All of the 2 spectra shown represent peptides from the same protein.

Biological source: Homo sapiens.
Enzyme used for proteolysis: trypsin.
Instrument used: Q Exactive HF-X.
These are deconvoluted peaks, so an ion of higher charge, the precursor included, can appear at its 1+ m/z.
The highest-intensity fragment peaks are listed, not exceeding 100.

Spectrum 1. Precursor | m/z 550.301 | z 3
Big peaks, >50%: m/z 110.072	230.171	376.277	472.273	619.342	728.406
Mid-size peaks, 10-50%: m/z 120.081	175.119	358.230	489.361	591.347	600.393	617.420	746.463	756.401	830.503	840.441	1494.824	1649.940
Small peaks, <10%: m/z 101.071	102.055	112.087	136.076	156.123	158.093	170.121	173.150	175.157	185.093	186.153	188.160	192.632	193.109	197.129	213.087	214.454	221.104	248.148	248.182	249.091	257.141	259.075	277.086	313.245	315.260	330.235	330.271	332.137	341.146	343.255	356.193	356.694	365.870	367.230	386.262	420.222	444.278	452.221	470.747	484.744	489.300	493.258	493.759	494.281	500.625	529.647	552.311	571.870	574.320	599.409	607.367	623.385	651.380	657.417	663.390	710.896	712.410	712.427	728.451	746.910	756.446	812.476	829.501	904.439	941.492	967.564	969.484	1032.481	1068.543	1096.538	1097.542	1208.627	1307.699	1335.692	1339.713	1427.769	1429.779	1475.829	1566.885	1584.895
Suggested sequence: (tmt)-QNFHM(ox)EQLK(tmt) - 0.99
Marked peaks:
376.277  y1+
489.361  y2+
617.420  y3+
746.463  y4+
358.230  b1+
472.273  b2+
619.342  b3+
756.401  b4+
452.221  b5++
1032.481  b6+
599.409  y3-H2O+
600.393  y3-NH3+
728.451  y4-H2O+
829.501  y5-CH4SO+
1096.538  b7-CH4SO+
330.235  a1+
444.278  a2+
591.347  a3+
728.406  a4+
249.091  internal-M(ox)E-CO
259.075  internal-M(ox)E-H2O
277.086  internal-M(ox)E
101.071  immonium Q
102.055  immonium E
110.072  immonium H
120.081  immonium F
230.171  tag ion

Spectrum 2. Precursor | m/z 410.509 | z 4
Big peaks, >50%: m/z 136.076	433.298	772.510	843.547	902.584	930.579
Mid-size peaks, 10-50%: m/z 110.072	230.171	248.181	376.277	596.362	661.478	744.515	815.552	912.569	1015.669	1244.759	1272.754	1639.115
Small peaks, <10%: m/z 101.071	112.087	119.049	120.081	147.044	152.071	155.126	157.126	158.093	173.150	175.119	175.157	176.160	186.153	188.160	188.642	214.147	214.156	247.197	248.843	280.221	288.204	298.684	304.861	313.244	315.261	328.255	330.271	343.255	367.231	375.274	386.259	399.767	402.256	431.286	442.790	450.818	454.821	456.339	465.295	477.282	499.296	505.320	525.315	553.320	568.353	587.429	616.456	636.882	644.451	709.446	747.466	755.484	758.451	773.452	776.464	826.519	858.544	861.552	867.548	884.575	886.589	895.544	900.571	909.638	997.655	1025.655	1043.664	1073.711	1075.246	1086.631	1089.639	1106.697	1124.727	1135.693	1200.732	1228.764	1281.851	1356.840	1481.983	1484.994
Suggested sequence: (tmt)-K(tmt)GQASLYGK(tmt) - 0.99
Marked peaks:
376.277  y1+
188.642  y1++
433.298  y2+
596.362  y3+
298.684  y3++
709.446  y4+
587.429  b1+
644.451  b2+
772.510  b3+
843.547  b4+
930.579  b5+
1043.664  b6+
755.484  b3-NH3+
826.519  b4-NH3+
912.569  b5-H2O+
1025.655  b6-H2O+
616.456  a2+
744.515  a3+
815.552  a4+
902.584  a5+
1015.669  a6+
101.071  immonium Q
136.076  immonium Y
230.171  tag ion

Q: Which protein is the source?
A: SWI/SNF complex subunit SMARCC1 (SMARCC1, Q92922).

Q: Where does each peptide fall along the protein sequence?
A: KGQASLYGK (346-354), QNFHMEQLK (940-948).

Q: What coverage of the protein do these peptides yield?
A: 18 of 1105 amino acid residues (2%).